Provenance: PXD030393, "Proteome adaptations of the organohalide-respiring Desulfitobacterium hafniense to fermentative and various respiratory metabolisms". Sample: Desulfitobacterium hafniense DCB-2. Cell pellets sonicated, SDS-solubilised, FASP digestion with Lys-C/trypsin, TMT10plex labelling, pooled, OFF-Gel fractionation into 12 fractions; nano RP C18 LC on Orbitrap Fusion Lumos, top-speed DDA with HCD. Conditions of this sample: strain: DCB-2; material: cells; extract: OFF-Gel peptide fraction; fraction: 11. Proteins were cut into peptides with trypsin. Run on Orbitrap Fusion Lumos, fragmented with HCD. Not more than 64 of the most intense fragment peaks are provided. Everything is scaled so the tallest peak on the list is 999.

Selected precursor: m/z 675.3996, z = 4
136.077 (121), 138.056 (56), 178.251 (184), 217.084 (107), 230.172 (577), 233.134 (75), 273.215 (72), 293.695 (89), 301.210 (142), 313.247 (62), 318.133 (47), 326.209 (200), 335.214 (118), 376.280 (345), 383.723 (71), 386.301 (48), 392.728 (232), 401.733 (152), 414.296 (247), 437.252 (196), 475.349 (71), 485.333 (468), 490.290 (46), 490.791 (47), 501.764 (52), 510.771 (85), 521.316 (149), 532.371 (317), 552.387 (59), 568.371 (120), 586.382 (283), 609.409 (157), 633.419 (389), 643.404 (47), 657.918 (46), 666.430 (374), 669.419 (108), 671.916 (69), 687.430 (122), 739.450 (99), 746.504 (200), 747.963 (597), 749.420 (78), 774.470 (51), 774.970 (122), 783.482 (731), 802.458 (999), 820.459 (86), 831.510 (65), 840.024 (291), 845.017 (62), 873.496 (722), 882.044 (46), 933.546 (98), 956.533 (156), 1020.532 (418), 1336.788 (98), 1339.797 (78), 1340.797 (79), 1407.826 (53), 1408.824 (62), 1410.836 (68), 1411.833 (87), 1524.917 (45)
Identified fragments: y1 at 376.280; y2 at 475.349; y3 at 532.371; y4 at 633.419; y5 at 746.504; y6(2+) at 552.387; y7(2+) at 609.409; y8(2+) at 666.430; y9(2+) at 747.963; y10(2+) at 783.482; y11(2+) at 840.024; b1 at 301.210; b2 at 414.296; b3 at 485.333; b4 at 586.382; b5 at 687.430; b6 at 802.458; b7 at 873.496; b8 at 1020.532; y8-NH3(2+) at 657.918; y9-NH3(2+) at 739.450; y10-H2O(2+) at 774.470; y10-NH3(2+) at 774.970; y11-NH3(2+) at 831.510; b4-H2O at 568.371; b5-H2O at 669.419; b8-CH4SO at 956.533; a1 at 273.215; a2 at 386.301; internal TD at 217.084; internal TTD at 318.133; internal YNNK(tmt) at 749.420; immonium Y at 136.077; whole tag at 230.172
Peptide call: (tmt)-AIATTDAM(ox)IAYNNK(tmt)LTGVK(tmt) [firm]
Formula: C111[13C]12H207N26[15N]3O35S
Calculated mass: 2697.5344 Da
Precursor mass error: +12.9 ppm
Explained intensity: 76%
Bond coverage: 18 of 18
Neutral mass: 2697.569 Da
Residues whose order the peaks leave open: none